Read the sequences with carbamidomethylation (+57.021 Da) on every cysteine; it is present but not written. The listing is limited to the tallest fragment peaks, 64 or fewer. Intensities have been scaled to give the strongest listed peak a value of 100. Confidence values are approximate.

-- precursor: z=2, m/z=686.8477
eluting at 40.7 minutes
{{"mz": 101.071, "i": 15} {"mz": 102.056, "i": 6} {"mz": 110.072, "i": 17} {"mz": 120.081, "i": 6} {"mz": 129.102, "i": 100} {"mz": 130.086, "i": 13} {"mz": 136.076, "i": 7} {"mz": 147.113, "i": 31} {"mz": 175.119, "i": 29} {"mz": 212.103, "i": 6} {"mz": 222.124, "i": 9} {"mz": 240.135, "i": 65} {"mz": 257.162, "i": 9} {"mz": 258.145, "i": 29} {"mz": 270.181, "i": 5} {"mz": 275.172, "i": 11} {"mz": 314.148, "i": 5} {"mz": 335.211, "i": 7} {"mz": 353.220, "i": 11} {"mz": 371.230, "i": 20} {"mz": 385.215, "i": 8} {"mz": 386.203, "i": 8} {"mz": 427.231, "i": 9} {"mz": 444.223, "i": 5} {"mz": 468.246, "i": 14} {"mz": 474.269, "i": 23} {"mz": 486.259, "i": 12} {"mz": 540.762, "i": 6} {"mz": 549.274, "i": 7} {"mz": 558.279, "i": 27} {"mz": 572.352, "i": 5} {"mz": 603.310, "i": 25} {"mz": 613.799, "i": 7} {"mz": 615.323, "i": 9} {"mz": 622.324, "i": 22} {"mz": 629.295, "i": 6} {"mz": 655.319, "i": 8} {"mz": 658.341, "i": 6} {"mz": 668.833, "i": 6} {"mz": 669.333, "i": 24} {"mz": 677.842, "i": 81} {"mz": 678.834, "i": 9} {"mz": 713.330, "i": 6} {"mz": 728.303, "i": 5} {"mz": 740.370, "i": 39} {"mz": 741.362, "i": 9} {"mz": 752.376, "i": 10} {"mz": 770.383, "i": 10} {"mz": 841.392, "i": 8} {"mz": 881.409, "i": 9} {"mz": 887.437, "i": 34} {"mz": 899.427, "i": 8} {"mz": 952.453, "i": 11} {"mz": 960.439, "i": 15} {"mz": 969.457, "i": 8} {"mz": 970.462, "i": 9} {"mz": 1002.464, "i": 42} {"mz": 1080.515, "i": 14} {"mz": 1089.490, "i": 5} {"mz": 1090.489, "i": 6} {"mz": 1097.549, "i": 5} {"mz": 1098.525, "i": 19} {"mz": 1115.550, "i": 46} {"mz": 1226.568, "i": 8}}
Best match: EKLDFHEAQQK
Confidence in the match: 99%
Mods: none
Molecular formula: C60H93N17O20
Mass error: +1.9 ppm
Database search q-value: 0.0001
Protein: Zinc finger protein 638 (ZNF638, Q14966)
Peaks accounted for: 101.071: immonium Q | 102.056: a1 | 110.072: immonium H | 120.081: immonium F | 129.102: y1-H2O | 130.086: y1-NH3 | 147.113: y1 | 240.135: b2-H2O | 257.162: y2-H2O | 258.145: b2 | 275.172: y2 | 353.220: b3-H2O | 371.230: b3 | 386.203: y3-NH3 | 444.223: y7++ | 468.246: b4-H2O | 474.269: y4 | 486.259: b4 | 540.762: b9-H2O++ | 549.274: y9-H2O++ | 558.279: y9++ | 603.310: y5 | 613.799: b10++ | 622.324: y10++ | 677.842: p-H2O++ | 740.370: y6 | 752.376: b6-H2O | 770.383: b6 | 881.409: b7-H2O | 887.437: y7 | 899.427: b7 | 952.453: b8-H2O | 970.462: b8 | 1002.464: y8 | 1080.515: b9-H2O | 1098.525: b9 | 1115.550: y9

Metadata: This sample is of Homo sapiens origin. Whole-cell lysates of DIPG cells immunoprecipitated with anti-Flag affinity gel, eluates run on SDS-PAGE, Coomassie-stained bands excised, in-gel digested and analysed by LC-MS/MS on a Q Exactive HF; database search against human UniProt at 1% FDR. Conditions of this sample: material: anti-Flag immunoprecipitate from whole-cell lysate; extract: Flag affinity pull-down, SDS-PAGE gel bands. The digestion used trypsin. Fragmentation by HCD; spectra measured on Q Exactive HF.